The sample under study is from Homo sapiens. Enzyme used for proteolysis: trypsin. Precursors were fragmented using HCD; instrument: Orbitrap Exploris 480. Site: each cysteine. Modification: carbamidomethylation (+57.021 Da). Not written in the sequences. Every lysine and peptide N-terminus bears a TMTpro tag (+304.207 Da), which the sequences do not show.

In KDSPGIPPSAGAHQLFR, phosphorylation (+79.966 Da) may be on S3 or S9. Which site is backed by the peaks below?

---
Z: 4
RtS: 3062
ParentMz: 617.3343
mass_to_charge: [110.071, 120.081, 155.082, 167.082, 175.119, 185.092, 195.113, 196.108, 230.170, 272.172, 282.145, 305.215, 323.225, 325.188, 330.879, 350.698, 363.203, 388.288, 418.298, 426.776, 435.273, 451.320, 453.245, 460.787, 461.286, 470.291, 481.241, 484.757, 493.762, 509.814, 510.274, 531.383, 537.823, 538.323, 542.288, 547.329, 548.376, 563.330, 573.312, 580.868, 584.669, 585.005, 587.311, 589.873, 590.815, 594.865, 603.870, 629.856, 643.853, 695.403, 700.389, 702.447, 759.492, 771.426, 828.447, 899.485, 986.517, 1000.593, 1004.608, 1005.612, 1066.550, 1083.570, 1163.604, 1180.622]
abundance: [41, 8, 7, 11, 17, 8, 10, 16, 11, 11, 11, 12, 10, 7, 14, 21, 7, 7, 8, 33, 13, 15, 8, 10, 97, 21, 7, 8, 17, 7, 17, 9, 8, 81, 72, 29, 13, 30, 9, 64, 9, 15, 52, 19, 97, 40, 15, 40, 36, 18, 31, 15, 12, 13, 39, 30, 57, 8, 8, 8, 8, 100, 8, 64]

The residue carrying it is S3: KDS[Phospho]PGIPPSAGAHQLFR. Looking at y10(2+) at 542.288, y11(2+) at 590.815 and y10 at 1083.570, the match is with S3, not with S9.

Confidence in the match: almost certain
Identified fragments:
  110.071 immonium H
  120.081 immonium F
  155.082 int. PG
  167.082 int. PS-H2O
  175.119 y1
  185.092 int. PS
  195.113 int. PP
  282.145 int. PPS
  305.215 tag ion
  350.698 y5(2+)
  426.776 b2(2+)
  435.273 y3
  461.286 b3-H3PO4(2+)
  481.241 int. PPSAGA
  484.757 y9-H2O(2+)
  493.762 y9(2+)
  509.814 b4-H3PO4(2+)
  510.274 b3(2+)
  538.323 b5-H3PO4(2+)
  542.288 y10(2+)
  563.330 y4
  587.311 b5(2+)
  590.815 y11(2+)
  594.865 b6-H3PO4(2+)
  643.853 b6(2+)
  700.389 y5
  771.426 y6
  828.447 y7
  899.485 y8
  986.517 y9
  1066.550 y10-NH3
  1083.570 y10
  1163.604 y11-NH3
  1180.622 y11